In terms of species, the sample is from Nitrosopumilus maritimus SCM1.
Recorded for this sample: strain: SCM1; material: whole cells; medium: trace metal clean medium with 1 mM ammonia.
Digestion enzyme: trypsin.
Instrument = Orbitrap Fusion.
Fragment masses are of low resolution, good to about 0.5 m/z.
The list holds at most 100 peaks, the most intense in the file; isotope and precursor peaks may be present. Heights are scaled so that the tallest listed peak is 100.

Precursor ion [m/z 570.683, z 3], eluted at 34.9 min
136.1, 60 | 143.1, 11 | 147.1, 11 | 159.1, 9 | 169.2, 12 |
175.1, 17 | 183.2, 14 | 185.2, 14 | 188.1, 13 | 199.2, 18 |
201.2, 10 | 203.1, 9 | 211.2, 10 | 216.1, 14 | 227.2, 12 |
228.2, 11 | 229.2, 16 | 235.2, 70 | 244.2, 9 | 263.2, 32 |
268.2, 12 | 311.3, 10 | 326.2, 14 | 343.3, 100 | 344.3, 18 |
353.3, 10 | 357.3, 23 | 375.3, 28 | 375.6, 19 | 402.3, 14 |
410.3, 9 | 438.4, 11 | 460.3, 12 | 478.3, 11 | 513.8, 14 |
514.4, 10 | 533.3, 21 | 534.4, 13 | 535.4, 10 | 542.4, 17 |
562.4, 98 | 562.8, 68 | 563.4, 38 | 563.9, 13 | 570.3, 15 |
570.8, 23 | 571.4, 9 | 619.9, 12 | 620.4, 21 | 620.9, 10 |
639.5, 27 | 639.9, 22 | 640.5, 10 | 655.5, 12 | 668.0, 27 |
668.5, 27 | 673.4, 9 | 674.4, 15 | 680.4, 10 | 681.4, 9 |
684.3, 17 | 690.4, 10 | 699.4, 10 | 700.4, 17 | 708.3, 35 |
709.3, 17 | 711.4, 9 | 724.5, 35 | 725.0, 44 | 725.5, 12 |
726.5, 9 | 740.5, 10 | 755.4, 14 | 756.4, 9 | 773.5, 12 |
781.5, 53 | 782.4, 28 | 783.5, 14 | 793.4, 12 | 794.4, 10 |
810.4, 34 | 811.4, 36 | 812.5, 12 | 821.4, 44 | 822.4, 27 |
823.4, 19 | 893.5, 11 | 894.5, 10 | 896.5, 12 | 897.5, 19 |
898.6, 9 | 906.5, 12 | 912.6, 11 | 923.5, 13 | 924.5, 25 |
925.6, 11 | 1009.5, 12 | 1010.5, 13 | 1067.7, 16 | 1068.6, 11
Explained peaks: 147.1 y1 +K; 357.3 y3 +PI; 542.4 y5 +GK; 655.5 y6 +I; 897.5 y9 +NGA; 1010.5 y10 +L; 1067.7 y11 +G; 639.5 y13²⁺ +PL; 668.0 y14²⁺ +G; 724.5 y15²⁺ +L; 263.2 b2 +YV; 700.4 b7; 708.3 y7-H2O; 235.2 a2; 136.1 Y immonium; 709.3 y7-H2O 13C; 898.6 y9 13C; 1068.6 y11 13C
Assignment: YVLGPLGLNGAIGKPIK (prob. 0.99)
Mods: none
Calculated monoisotopic mass: 1709.0240 Da
Backbone bonds with an ion: 10 of 16
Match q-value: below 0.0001
Source protein: DUF726 domain-containing protein (Nmar_0962, A9A2E7)
Taxon: Nitrosopumilus maritimus
Order taken from the database: Y1-V2, P5-L6, N9-A11, G13-K14, P15-I16